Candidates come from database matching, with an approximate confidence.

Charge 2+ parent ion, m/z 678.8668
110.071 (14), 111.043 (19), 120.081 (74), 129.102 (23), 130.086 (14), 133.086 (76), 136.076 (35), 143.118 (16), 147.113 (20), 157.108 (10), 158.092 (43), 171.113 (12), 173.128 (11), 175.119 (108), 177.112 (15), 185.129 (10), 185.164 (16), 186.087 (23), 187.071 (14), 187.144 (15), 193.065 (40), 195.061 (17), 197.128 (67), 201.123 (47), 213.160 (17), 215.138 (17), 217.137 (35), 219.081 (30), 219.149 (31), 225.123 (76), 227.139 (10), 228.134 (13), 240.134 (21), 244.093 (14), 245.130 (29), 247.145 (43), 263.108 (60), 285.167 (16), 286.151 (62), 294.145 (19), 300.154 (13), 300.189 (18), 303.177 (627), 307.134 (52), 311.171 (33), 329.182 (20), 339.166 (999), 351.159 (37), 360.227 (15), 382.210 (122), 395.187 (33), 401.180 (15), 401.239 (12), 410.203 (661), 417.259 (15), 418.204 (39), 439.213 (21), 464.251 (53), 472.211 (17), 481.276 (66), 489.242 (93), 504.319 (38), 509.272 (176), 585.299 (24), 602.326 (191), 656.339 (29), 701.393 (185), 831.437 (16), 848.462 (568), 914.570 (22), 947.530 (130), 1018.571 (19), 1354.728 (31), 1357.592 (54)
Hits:
#1 [-17.0265]-QLNAVFVLADQR | 0.99
Mods: cyclisation to pyroglutamate on the N-terminus; Formula: C61H97N17O18; Monoisotopic mass: 1355.7197 Da; Precursor error: -0.5 ppm; Share of listed intensity explained: 83%
Annotation: 120.081 is imm F | 143.118 is int(AV-CO) | 157.108 is y1-H2O | 158.092 is y1-NH3 | 171.113 is int(AV) | 175.119 is y1 | 185.129 is int(LA) | 185.164 is int(VL-CO) | 186.087 is int(NA) | 187.071 is int(AD) | 197.128 is a2 | 213.160 is int(VL) | 219.149 is int(VF-CO) | 225.123 is b2 | 228.134 is int(LN) | 244.093 is int(DQ) | 247.145 is int(VF) | 285.167 is y2-H2O | 286.151 is y2-NH3 | 300.154 is int(LAD) | 303.177 is y2 | 311.171 is a3 | 339.166 is b3 | 360.227 is int(FVL) | 382.210 is a4 | 401.180 is y3-NH3 | 410.203 is b4 | 418.204 is y3 | 472.211 is y4-NH3 | 481.276 is a5 | 489.242 is y4 | 509.272 is b5 | 585.299 is y5-NH3 | 602.326 is y5 | 656.339 is b6 | 701.393 is y6 | 831.437 is y7-NH3 | 848.462 is y7 | 947.530 is y8 | 1018.571 is y9

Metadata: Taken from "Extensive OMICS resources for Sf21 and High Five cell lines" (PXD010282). Species listed for the study: Spodoptera frugiperda and Trichoplusia ni. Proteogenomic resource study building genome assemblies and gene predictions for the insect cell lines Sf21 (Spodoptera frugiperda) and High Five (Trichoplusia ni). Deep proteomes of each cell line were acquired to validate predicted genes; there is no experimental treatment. Experimental condition: strain: Sf21; material: cells; extract: tryptic peptides, high pH reversed-phase prefractionated; method: MaxQuant Andromeda peak list, HCD FTMS. The proteins underwent trypsin digestion. Where isotope peaks gave a fragment's charge, it was converted to its singly charged m/z.